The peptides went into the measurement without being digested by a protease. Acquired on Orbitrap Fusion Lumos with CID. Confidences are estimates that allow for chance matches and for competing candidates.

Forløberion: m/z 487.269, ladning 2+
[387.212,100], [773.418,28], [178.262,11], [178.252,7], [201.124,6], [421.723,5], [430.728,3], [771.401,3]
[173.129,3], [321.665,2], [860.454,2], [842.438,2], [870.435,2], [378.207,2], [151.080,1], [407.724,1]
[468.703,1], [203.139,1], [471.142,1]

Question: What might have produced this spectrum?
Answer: ISPSRTEAL 98%

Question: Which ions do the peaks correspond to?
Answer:
- 173.129: a2
- 201.124: b2
- 203.139: y2
- 378.207: y7-H2O++
- 387.212: y7++
- 421.723: b8++
- 430.728: y8++
- 771.401: b7
- 773.418: y7
- 842.438: b8
- 860.454: y8